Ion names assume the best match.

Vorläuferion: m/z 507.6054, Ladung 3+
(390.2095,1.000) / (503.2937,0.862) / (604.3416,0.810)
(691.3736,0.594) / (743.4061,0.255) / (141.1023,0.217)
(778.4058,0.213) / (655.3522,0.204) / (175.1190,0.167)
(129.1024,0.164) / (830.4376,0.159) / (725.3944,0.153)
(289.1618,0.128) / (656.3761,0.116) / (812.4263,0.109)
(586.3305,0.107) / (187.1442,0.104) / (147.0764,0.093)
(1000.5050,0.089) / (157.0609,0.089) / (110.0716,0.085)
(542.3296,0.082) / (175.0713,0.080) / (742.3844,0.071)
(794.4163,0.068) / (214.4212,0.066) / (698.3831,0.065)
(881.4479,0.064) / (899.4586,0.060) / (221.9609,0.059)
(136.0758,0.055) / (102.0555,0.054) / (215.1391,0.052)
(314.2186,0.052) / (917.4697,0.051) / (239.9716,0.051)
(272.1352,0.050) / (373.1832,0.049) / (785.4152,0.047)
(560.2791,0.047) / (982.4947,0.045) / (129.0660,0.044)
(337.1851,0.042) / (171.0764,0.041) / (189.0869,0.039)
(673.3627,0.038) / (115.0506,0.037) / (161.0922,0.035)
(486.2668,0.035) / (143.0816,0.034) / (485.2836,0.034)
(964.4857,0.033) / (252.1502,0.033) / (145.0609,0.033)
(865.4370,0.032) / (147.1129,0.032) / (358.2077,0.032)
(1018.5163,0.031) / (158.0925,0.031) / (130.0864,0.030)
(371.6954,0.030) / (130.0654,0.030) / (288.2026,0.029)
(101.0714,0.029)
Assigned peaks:
102.0555 → imm E
129.1024 → y1-H2O
130.0654 → y2-NH3²⁺
130.0864 → y1-NH3
147.1129 → y1
337.1851 → y6-H2O²⁺
586.3305 → y5-H2O
604.3416 → y5
673.3627 → y6-H2O
691.3736 → y6
725.3944 → b7-H2O
743.4061 → b7
778.4058 → y7
812.4263 → b8-H2O
830.4376 → b8
899.4586 → b9-H2O
917.4697 → b9
1000.5050 → b10-H2O
1018.5163 → b10
Interpretation: SRVSKANSSTLNEK - probable, 85%
Formula: C61H109N21O24 | Theoretical neutral mass: 1519.7954 Da | Error: -0.7 ppm | Explained intensity: 39% | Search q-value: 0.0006 | Precursor neutral mass: 1519.794 Da | Order not fixed by the main ion series: S1-N7, L11-E13

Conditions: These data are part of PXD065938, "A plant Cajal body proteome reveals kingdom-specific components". Sample species: Nicotiana benthamiana. The sample: material: leaf; extract: streptavidin-enriched biotinylated proteins; treatment: biotin labelling; method: Q Exactive HF, top7; pooled peak list. The digesting enzyme was trypsin. Where isotope peaks gave a fragment's charge, it was converted to its singly charged m/z.